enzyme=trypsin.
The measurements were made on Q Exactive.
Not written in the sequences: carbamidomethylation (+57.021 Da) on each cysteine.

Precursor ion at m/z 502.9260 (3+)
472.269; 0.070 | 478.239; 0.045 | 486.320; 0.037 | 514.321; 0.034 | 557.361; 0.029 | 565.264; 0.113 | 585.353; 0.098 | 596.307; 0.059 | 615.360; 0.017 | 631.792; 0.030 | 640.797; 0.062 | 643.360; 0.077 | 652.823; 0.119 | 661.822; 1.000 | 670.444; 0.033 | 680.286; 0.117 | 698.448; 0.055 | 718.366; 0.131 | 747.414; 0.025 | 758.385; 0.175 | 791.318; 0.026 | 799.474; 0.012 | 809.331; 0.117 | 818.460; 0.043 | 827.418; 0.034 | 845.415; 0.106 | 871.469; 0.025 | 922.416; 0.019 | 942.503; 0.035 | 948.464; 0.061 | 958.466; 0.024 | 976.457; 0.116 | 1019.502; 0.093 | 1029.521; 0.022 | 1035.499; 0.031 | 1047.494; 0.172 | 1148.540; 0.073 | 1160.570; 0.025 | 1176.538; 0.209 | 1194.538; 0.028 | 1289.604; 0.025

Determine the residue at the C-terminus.
Lysine, K.

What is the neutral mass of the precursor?
(m/z − 1.00728) × 3 = 1505.756 Da.

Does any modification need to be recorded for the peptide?
No modification to report.

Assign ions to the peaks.
  565.264 y5
  680.286 y6 +D
  809.331 y7 +E
  922.416 y8 +L
  1035.499 y9 +L
  596.307 y10++ +R
  661.822 y11++ +M
  718.366 y12++ +I
  472.269 b4
  585.353 b5 +L
  942.503 b8 +LED
  1160.570 b10 +SM
  791.318 y7-H2O
  652.823 y11-H2O++
  557.361 a5

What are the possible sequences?
AIMRLLEDSMAEK
How sure: 99%
Other contenders: n/a

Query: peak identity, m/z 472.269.
The ion at m/z 472.269 is b4, corresponding to the first 4 residues (AIMR), charge 1+.